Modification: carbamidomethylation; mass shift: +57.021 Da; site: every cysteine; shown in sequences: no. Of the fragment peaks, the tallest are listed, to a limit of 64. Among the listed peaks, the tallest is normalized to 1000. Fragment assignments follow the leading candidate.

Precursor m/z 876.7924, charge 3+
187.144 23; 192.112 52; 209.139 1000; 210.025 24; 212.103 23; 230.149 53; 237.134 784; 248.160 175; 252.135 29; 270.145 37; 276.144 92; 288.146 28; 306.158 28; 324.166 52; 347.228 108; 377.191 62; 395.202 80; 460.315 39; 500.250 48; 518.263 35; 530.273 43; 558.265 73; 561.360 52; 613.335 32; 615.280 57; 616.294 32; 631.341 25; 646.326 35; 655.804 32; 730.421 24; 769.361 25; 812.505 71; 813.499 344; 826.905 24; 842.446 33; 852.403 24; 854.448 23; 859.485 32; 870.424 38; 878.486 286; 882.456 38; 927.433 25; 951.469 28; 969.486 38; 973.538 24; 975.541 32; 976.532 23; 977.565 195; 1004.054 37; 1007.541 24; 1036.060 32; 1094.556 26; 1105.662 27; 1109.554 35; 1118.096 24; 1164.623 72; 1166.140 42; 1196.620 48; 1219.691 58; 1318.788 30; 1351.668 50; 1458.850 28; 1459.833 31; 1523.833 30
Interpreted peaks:
mz,ion
209.139,a2
212.103,int(GPG)
230.149,y2-18
237.134,b2
248.160,y2
252.135,int(PAT-18)
270.145,int(PAT)
306.158,b3-18
324.166,b3
347.228,y3
377.191,b4-18
395.202,b4
460.315,y4
518.263,int(PATFT)
530.273,a5
558.265,b5
561.360,y5
615.280,b6
631.341,int(PATFTI)
655.804,b13^2
769.361,b8
854.448,a9
882.456,b9
951.469,b10-18
969.486,b10
975.541,y19-64^2
977.565,y9
1004.054,y20-64^2
1007.541,y19^2
1036.060,y20^2
1105.662,y10
1164.623,y23-64^2
1196.620,y23^2
1219.691,y11
1318.788,y12
Suggested sequence: HVSAYGPGLSHGM(ox)VNKPATFTIVTK
P(correct): 99%
Mods: oxidation on M13 | Chemical formula: C118H186N32O34S | Explained intensity: 69% | Protein match: Filamin-C (FLNC, Q14315) | Location: 1861-1885 | Neutral mass: 2627.355 Da | Order not fixed by the main ion series: H1-V2, P7-G8, H11-M13, P17-F20, T24-K25

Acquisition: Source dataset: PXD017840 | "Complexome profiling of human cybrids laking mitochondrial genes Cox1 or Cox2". Source organism: Homo sapiens. Enzyme: trypsin. Acquisition: HCD on Q Exactive.